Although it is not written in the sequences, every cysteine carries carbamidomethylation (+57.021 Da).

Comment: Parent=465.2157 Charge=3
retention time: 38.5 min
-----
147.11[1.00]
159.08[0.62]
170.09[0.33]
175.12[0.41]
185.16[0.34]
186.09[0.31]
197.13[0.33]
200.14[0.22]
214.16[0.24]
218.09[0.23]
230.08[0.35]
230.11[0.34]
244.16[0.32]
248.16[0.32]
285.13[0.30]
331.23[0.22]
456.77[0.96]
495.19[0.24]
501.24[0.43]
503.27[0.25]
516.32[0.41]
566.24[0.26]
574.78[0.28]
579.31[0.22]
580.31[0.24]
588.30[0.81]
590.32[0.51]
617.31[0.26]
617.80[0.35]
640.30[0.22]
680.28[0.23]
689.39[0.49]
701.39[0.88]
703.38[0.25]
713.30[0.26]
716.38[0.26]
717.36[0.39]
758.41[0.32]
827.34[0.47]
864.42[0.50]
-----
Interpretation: NMFHSCTGQALK 99%
PTMs: only the fixed ones
Precursor mass error: -1.8 ppm
Intensity explained: 21%
Observed mass: 1392.625 Da
Stretches of unproven order: S5-T7, G8-Q9, A10-L11
Peaks accounted for:
-----
147.11[1.00] = y1
159.08[0.62] = ?
170.09[0.33] = ?
175.12[0.41] = ?
185.16[0.34] = ?
186.09[0.31] = ?
197.13[0.33] = ?
200.14[0.22] = ?
214.16[0.24] = ?
218.09[0.23] = a2
230.08[0.35] = ?
230.11[0.34] = ?
244.16[0.32] = ?
248.16[0.32] = ?
285.13[0.30] = ?
331.23[0.22] = y3
456.77[0.96] = ?
495.19[0.24] = ?
501.24[0.43] = y9 2+
503.27[0.25] = ?
516.32[0.41] = y5
566.24[0.26] = ?
574.78[0.28] = y10 2+
579.31[0.22] = ?
580.31[0.24] = ?
588.30[0.81] = ?
590.32[0.51] = ?
617.31[0.26] = ?
617.80[0.35] = ?
640.30[0.22] = y11 2+
680.28[0.23] = ?
689.39[0.49] = ?
701.39[0.88] = ?
703.38[0.25] = ?
713.30[0.26] = ?
716.38[0.26] = ?
717.36[0.39] = ?
758.41[0.32] = ?
827.34[0.47] = ?
864.42[0.50] = y8
-----

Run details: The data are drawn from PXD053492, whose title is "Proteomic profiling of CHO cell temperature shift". The sample derives from Cricetulus griseus. Conditions of this sample: strain: CHO-K1 (monoclonal antibody producing); material: cells; medium: SFM-II; treatment: temperature shift to 31 °C. Proteolysis was carried out with trypsin. Run on Orbitrap Eclipse, fragmented with HCD.